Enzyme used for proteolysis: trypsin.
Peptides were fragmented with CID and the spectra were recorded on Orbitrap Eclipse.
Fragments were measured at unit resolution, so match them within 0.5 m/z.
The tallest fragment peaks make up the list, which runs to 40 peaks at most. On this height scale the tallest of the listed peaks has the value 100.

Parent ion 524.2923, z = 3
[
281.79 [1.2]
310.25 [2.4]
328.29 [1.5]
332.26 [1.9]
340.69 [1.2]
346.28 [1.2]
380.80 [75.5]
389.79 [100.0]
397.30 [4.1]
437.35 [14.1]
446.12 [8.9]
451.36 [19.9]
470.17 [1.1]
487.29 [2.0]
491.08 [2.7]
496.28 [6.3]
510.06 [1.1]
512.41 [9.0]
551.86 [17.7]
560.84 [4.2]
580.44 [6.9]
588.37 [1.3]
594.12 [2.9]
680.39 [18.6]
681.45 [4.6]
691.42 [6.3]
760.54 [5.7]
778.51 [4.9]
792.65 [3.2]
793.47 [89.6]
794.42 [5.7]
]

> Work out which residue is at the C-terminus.
That is lysine (K).

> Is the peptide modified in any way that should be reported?
Yes; a TMTpro tag on the N-terminus and a TMTpro tag on K8.

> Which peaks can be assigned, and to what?
451.36 → y1 +K(tmtpro)
580.44 → y2 +E
778.51 → y4 +PT
389.79 → y4^2
680.39 → b3 +(tmtpro)-DME
793.47 → b4 +L
397.30 → b4^2
496.28 → b6^2 +PT
560.84 → b7^2 +E
760.54 → y4-H2O
380.80 → y4-H2O^2
487.29 → b6-H2O^2
551.86 → b7-H2O^2
446.12 → b5^2 or y5^2
794.42 → b4 M+1

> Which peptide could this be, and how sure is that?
{"(tmtpro)-DMELPTEK(tmtpro)": 0.99}